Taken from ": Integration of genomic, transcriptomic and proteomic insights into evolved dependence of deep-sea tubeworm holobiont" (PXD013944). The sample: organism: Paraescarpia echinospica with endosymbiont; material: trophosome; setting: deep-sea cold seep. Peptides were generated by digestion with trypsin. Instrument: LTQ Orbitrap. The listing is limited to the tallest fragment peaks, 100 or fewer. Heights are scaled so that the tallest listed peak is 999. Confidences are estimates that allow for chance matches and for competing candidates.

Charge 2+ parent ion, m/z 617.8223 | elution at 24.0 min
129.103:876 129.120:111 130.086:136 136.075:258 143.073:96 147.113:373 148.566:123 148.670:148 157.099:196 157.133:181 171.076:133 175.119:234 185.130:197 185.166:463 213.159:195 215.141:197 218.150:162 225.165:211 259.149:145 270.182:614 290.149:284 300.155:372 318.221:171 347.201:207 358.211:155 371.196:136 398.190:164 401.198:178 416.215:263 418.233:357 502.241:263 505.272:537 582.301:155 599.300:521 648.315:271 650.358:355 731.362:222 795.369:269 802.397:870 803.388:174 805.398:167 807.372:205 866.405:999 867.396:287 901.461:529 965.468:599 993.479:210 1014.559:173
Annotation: a2 = 129.10, y1-17 = 130.09, y1 = 147.11, b2 = 157.10, y2 = 218.15, b3 = 270.18, y3 = 347.20, y7^2 = 398.19, y4-17 = 401.20, y4 = 418.23, y6 = 648.32, y7-64 = 731.36, y7 = 795.37, y8-64 = 802.40, y8 = 866.41, y9 = 965.47, y10-64 = 1014.56
Possible identities:
#1 GVIVAM(ox)TEAEAK [99%]
Modified residues: oxidation on M6; Molecular formula: C52H91N13O19S; Calculated monoisotopic mass: 1233.6275 Da; Precursor mass error: +2.1 ppm; Share of listed intensity explained: 47%; Measured neutral mass: 1233.630 Da; Order taken from the database: G1-V2, T7-E8